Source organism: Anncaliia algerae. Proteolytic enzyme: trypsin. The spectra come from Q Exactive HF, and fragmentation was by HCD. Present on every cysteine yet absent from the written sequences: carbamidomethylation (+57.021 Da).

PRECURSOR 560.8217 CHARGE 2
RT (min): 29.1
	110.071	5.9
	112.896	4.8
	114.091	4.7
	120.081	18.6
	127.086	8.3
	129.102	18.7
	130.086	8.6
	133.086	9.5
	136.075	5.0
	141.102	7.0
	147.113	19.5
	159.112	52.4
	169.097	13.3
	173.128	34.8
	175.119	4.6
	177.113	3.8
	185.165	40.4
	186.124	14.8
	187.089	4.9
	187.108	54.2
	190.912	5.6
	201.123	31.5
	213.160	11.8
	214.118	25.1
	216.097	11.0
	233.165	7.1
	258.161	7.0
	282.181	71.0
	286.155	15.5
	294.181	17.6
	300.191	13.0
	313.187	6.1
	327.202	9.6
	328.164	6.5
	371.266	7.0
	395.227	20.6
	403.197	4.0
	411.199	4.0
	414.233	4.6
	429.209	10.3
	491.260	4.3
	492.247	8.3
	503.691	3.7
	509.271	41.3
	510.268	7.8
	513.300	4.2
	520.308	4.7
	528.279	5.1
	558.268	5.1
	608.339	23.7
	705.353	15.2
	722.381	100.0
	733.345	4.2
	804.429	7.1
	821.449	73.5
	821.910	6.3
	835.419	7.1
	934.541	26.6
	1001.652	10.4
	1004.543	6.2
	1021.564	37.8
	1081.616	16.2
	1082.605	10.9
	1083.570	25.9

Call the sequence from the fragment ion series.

The neutral mass of the precursor (m/z 560.8217, 2+) is 1119.629 Da.

y series | from C-terminus | start H2O + H+ (19.018):
y1 147.113: +128.095 = K
y2 294.181: +147.068 = F
y3 395.227: +101.046 = T
y4 509.271: +114.044 = N
y5 608.339: +99.068 = V
y6 722.381: +114.042 = N
y7 821.449: +99.068 = V
y8 934.541: +113.092 = L/I
y9 1021.564: +87.023 = S
MH+ exceeds the last y ion by 99.07, corresponding to V

b ladder from the N-terminus, baseline proton = 1.007:
b2 187.108: +186.101 = maybe S + V; order not shown
b3 300.191: +113.083 = L/I
b5 513.300: +213.109 = maybe G + R, or N + V; order not shown

With a calculated mass of 1119.629 Da, VSLVNVNTFK is the matched peptide. The ladders do not distinguish L from I.

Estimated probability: 99%
Labelled peaks:
722.381	y6
821.449	y7
282.181	b3-18
187.108	b2
159.112	a2
509.271	y4
185.165	LV-28 internal
1021.564	y9
173.128	SL-28 internal
201.123	SL internal
934.541	y8
214.118	VN internal
608.339	y5
395.227	y3
147.113	y1
129.102	y1-18
120.081	imm F
294.181	y2
705.353	y6-17
186.124	VN-28 internal
169.097	b2-18
300.191	b3
213.160	LV internal
216.097	NT internal
429.209	NVNT internal
327.202	LVN internal
130.086	y1-17
492.247	y4-17
804.429	y7-17
1004.543	y9-17
313.187	VNV internal
414.233	SLVN internal
491.260	y4-18
513.300	b5